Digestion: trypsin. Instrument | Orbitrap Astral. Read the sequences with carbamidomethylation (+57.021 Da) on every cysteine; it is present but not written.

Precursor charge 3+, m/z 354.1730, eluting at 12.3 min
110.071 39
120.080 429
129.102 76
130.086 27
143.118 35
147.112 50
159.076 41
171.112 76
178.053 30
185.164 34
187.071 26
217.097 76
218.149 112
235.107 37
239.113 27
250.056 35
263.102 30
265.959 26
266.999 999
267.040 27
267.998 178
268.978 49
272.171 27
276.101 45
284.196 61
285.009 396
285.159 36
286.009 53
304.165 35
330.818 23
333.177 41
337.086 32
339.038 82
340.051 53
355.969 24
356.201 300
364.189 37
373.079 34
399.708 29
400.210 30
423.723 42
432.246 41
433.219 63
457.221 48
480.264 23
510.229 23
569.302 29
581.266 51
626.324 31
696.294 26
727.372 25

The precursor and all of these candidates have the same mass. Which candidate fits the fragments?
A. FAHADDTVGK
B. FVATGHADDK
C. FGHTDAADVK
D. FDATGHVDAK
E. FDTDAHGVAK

Option D: FDATGHVDAK. The counts of b and y ions that match are 2 for A, 2 for B, 3 for C, 11 for D and 5 for E.

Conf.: 99%
Peak assignments: 110.071 = H immonium | 120.080 = F immonium | 129.102 = y(1)-H2O | 130.086 = y(1)-NH3 | 147.112 = y(1) | 218.149 = y(2) | 235.107 = a(2) | 263.102 = b(2) | 333.177 = y(3) | 364.189 = y(7)^2+ | 399.708 = y(8)^2+ | 400.210 = y(8)^2+ 13C | 432.246 = y(4) | 457.221 = y(9)^2+ | 569.302 = y(5) | 626.324 = y(6) | 727.372 = y(7)